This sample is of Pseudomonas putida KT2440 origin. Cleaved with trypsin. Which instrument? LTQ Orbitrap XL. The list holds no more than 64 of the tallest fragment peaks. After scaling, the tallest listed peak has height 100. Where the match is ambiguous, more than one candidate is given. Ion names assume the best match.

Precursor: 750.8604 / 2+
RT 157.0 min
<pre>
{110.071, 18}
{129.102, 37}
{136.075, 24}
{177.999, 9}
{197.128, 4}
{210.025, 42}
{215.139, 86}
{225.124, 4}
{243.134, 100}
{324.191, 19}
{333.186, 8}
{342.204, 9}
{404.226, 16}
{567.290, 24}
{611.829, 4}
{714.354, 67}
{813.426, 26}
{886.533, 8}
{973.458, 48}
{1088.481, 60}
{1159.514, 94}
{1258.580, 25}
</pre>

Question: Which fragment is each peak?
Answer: 333.186: y3 | 404.226: y4 | 567.290: y5 | 714.354: y6 | 813.426: y7 | 973.458: y8 | 1088.481: y9 | 1159.514: y10 | 1258.580: y11 | 243.134: b2 | 342.204: b3 | 225.124: b2-H2O | 324.191: b3-H2O | 215.139: a2 | 136.075: immonium Y

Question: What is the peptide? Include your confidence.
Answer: {"ELVADC[+57.0215]VFYATGR": "99%"}

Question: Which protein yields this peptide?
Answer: Glutathione reductase (gor, Q88GA5), residues 250 to 262.